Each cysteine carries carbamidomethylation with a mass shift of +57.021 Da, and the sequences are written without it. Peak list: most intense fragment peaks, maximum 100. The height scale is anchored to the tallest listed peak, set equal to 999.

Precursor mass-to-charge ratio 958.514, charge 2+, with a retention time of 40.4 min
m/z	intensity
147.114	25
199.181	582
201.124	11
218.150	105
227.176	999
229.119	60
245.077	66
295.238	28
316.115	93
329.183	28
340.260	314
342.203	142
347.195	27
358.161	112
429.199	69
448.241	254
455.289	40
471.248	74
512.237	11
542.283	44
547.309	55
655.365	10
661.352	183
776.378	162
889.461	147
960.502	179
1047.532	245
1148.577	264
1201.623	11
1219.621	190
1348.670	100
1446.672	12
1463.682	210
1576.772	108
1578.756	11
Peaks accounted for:
147.114 y1
199.181 a2
201.124 y2-17
218.150 y2
227.176 b2
229.119 internal-LD
245.077 internal-DE
316.115 internal-DEA
329.183 y3-18
340.260 b3
342.203 internal-LLD
347.195 y3
358.161 internal-LDE
429.199 internal-LDEA
448.241 y4
455.289 internal-LLLD
471.248 internal-LLDE
547.309 y5
661.352 y6
776.378 y7
889.461 y8
960.502 y9
1047.532 y10
1148.577 y11
1219.621 y12
1348.670 y13
1446.672 y14-17
1463.682 y14
1576.772 y15
Hits:
1. LLLLDEATSALDNVTEAK (prob. 99%)
PTMs: none
Calculated monoisotopic mass: 1915.0150 Da
Bonds covered: 16 of 17
From protein: p-glycoprotein (LMXM_33_0990, E9B4S1)
Location: 1256-1273
Protein's organism: Leishmania mexicana
Stretches of unproven order: none

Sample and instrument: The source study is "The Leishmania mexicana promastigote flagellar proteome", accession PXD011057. organism=Leishmania mexicana MHOM/GT/2001/U1103. Sample details: run type: fraction series; time: promastigote stage; material: deflagellated cell bodies; extract: detergent-soluble (1% octylglucoside supernatant); fraction: gel slice 3. Protease: trypsin. Acquired on Q Exactive.